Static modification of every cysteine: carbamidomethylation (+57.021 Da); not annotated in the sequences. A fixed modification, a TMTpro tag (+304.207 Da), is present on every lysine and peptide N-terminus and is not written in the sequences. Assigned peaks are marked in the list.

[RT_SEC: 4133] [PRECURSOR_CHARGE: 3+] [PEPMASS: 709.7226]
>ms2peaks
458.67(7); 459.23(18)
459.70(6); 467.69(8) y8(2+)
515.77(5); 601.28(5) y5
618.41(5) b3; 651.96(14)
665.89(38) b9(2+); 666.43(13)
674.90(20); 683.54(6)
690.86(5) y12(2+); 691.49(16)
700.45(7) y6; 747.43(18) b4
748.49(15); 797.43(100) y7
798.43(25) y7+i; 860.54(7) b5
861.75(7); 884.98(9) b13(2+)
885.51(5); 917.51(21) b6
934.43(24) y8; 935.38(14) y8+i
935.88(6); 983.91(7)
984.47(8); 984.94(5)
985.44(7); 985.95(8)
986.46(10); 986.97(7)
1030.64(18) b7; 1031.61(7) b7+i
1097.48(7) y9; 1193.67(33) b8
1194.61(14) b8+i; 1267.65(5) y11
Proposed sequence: AIEEIGLYHPVQNPSR
Probability: 0.99
Close rivals: none
Modified residues: only the fixed ones; Elemental formula: C89[13C]7H152N24[15N]2O28; Precursor mass error: +0.7 ppm; Intensity explained: 66%; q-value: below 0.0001; Protein match: Small ribosomal subunit protein bS16 (rpsP, A0A291QH74); Neutral mass: 2126.146 Da; Order not shown by the fragments: A1-E3, Q12-N13, P14-R16

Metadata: Sample source (organism): Streptomyces formicae. Conditions of this sample: material: whole-cell biomass; medium: SFM agar; time: 5 days growth. Proteolytic enzyme: trypsin. Run on Orbitrap Eclipse, fragmented with CID. Fragment masses are of low resolution, good to about 0.5 m/z.